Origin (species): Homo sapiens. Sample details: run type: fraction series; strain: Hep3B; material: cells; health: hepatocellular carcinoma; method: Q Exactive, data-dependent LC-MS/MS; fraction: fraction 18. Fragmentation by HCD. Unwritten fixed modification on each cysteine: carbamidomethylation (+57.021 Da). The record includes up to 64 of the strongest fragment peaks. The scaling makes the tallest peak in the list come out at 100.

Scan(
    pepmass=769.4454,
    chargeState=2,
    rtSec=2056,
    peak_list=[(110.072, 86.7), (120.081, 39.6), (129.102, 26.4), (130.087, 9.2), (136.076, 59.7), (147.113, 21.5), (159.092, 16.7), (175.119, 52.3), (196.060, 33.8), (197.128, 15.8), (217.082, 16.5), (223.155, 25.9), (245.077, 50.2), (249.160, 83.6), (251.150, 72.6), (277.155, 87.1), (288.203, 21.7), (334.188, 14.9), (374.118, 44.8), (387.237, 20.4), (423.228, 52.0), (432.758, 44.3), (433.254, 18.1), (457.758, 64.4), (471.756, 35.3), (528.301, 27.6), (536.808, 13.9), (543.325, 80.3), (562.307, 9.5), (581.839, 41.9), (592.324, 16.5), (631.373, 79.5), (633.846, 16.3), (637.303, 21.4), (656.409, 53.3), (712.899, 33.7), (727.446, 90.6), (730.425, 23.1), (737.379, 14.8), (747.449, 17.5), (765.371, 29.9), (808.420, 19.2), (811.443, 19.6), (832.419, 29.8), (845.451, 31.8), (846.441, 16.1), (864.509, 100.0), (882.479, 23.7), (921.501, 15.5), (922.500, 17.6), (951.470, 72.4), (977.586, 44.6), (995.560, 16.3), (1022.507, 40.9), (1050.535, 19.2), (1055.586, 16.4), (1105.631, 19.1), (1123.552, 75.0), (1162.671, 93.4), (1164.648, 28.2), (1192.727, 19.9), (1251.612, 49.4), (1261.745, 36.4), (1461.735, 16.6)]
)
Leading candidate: LYVGGALHALPTGLR - secure, 99%
PTMs: none | Molecular formula: C71H116N20O18 | Theoretical neutral mass: 1536.8776 Da | Explained intensity: 53% | Cleavages seen: 11 of 14 | From protein: Protoporphyrinogen oxidase (PPOX, P50336) | Protein positions: 99-113 | Precursor neutral mass: 1536.876 Da
Peak annotations: y8+ (864.51); y12+ (1162.67); y7+ (727.45); b2+ (277.16); immonium H (110.07); a2+ (249.16); y5+ (543.33); y13++ (631.37); LH internal (251.15); immonium Y (136.08); y6+ (656.41); y1+ (175.12); y9+ (977.59); y8++ (432.76); y12++ (581.84); y13+ (1261.75); y14++ (712.90); LH-CO internal (223.16); b9+ (882.48); y2+ (288.20); b8+ (811.44); y11+ (1105.63); b10+ (995.56)